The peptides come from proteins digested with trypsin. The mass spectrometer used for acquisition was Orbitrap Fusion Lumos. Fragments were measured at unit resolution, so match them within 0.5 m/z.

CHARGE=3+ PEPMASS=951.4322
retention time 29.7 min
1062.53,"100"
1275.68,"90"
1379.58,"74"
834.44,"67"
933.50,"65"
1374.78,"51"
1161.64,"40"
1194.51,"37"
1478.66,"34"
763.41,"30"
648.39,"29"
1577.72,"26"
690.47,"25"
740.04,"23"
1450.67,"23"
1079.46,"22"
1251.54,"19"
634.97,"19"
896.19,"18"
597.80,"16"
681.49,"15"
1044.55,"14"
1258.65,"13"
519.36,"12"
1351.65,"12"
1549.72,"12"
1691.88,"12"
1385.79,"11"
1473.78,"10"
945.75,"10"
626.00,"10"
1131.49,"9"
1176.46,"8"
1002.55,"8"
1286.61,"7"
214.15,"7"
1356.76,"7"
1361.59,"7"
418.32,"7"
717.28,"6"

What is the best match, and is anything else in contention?
TFERDGEDEDGQVVNVEVADETGSVR
ID confidence: 99%

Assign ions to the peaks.
m/z 418.32: y4
m/z 519.36: y5
m/z 597.80: b10++
m/z 648.39: y6
m/z 681.49: b12-H2O++
m/z 690.47: b12++
m/z 740.04: b13++
m/z 763.41: y7
m/z 834.44: y8
m/z 896.19: b16++
m/z 933.50: y9
m/z 945.75: p-H2O+++
m/z 1044.55: y10-H2O
m/z 1062.53: y10
m/z 1079.46: b9
m/z 1161.64: y11
m/z 1176.46: b10-H2O
m/z 1194.51: b10
m/z 1251.54: b11
m/z 1258.65: y12-NH3
m/z 1275.68: y12
m/z 1351.65: a12
m/z 1356.76: y13-H2O
m/z 1361.59: b12-H2O
m/z 1374.78: y13
m/z 1379.58: b12
m/z 1450.67: a13
m/z 1473.78: y14
m/z 1478.66: b13
m/z 1549.72: a14
m/z 1577.72: b14
m/z 1691.88: b15

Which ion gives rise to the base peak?
Ion y10 is the peak at m/z 1062.53: the last 10 residues (EVADETGSVR), charge 1+.